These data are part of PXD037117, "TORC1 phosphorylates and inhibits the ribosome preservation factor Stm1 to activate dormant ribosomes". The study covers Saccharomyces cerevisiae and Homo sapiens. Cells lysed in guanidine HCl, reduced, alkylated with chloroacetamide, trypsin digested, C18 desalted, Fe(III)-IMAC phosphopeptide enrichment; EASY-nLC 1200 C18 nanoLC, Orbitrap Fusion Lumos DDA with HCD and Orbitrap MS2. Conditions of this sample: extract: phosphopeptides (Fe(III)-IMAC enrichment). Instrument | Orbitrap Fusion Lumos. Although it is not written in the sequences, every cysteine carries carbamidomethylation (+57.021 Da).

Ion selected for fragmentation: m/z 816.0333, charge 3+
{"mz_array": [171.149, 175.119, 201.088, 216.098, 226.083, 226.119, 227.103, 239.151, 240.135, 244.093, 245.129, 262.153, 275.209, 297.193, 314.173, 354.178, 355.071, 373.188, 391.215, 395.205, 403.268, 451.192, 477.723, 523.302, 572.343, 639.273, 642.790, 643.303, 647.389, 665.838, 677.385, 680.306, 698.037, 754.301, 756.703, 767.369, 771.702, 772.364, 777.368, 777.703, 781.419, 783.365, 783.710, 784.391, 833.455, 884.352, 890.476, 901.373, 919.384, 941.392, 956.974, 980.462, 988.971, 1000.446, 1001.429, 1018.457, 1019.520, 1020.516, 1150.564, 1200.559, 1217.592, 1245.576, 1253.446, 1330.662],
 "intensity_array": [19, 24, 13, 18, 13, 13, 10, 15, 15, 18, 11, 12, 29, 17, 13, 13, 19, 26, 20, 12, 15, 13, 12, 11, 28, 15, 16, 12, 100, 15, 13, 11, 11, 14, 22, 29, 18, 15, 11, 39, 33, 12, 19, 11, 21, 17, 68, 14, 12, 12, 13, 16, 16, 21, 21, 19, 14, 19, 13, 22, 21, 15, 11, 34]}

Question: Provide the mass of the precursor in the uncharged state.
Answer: 2445.078 Da, obtained as 3 × (m/z − 1.00728).

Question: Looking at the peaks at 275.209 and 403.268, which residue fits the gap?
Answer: The peaks are 128.059 apart, matching glutamine (Q) with residue mass 128.059.

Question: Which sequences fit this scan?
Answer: QDKPM[+15.9949]DTSVLS[+79.9663]EEGGEPFQKK (99%)

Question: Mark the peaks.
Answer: a2 (216.098), b2-H2O (226.083), b4-H2O(2+) (226.119), internal EP (227.103), b2 (244.093), internal PF (245.129), y2 (275.209), b3-H2O (354.178), internal KPM[+15.9949] (373.188), y3 (403.268), b8-H2O(2+) (451.192), y5 (647.389), y12-H3PO4(2+) (665.838), y7 (833.455), y8 (890.476), b8-H2O (901.373), b8 (919.384), y18-H3PO4(2+) (988.971), b9-H2O (1000.446), b9-NH3 (1001.429), b9 (1018.457), y9 (1019.520), b11-H3PO4 (1200.559), y11-H3PO4 (1217.592), y12-H3PO4 (1330.662)

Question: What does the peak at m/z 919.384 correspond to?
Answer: The annotation at m/z 919.384 is b8, which stands for the first 8 residues (QDKPMDTS), charge 1+.